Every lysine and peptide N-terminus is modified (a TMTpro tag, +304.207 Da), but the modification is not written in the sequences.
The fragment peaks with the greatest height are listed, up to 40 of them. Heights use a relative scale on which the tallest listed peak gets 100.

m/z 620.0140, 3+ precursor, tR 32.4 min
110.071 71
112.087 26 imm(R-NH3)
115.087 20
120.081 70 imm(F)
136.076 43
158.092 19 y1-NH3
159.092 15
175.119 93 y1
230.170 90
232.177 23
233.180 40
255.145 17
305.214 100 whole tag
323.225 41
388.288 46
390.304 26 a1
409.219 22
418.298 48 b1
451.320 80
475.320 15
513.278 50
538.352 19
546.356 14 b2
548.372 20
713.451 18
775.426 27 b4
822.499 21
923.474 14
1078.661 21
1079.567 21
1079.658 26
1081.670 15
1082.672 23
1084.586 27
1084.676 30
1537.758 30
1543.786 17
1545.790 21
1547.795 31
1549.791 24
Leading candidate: LQNDFAEKER
Estimated probability: 0.90
Modifications: only the fixed ones | Molecular formula: C69[13C]14H134N18[15N]4O25 | Calculated mass: 1857.0242 Da | Precursor error: -2.1 ppm | Share of listed intensity explained: 31% | Bond coverage: 4 of 9 | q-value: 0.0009 | Observed mass: 1857.020 Da | Residues whose order the peaks leave open: N3-D4, F5-E9

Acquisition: The sample was obtained from Homo sapiens. Sample details: strain: LNCaP; material: nuclear lysate. The protein sample was treated with trypsin for digestion. Note that the data were acquired on Orbitrap Exploris 480 with HCD fragmentation.